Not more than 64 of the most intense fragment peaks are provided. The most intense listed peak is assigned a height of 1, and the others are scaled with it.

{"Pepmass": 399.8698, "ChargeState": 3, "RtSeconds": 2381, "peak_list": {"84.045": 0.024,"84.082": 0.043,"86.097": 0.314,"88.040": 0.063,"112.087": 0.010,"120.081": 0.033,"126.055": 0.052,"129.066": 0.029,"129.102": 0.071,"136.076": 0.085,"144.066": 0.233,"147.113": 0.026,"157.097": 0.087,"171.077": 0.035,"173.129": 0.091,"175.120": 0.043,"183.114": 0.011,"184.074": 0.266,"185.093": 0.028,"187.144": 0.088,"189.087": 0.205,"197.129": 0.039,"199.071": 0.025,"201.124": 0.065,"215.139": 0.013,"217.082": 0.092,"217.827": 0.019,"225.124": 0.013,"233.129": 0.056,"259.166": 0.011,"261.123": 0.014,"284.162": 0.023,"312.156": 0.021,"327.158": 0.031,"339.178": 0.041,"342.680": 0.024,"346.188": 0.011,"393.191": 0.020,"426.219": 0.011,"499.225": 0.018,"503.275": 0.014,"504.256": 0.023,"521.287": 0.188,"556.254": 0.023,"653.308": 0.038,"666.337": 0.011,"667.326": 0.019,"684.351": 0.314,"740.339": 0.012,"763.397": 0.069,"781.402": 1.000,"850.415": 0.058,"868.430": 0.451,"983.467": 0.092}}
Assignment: DTISPYSRMK
Match probability: 99%
Mods: none
Molecular formula: C51H84N14O17S
Explained intensity: 76%
Cleavages seen: 6 of 9
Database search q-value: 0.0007
Protein: Sphingolipid delta(4)-desaturase DES1 (DEGS1, O15121)
Position in protein: 304-313
Organism: Homo sapiens
Neutral mass: 1196.588 Da
Assignments:
- immonium K-17, 84.082
- immonium L/I, 86.097
- a(1), 88.040
- immonium R-17, 112.087
- y(1)-18, 129.102
- immonium Y, 136.076
- y(1), 147.113
- internal SP-28, 157.097
- internal IS-28, 173.129
- internal IS-18, 183.114
- internal SP, 185.093
- internal TI-28, 187.144
- a(2), 189.087
- internal TI-18, 197.129
- b(2)-18, 199.071
- internal IS, 201.124
- internal TI, 215.139
- b(2), 217.082
- internal PY-28, 233.129
- internal PY, 261.123
- b(3)-18, 312.156
- y(5)^2+, 342.680
- y(4)-18, 503.275
- y(4)-17, 504.256
- y(4), 521.287
- y(5)-18, 666.337
- y(5)-17, 667.326
- y(5), 684.351
- y(6)-18, 763.397
- y(6), 781.402
- y(7), 868.430

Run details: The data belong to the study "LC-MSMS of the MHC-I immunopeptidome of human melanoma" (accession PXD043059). Species: Homo sapiens. The peptides were analyzed without enzymatic digestion. Instrument for these spectra: orbitrap.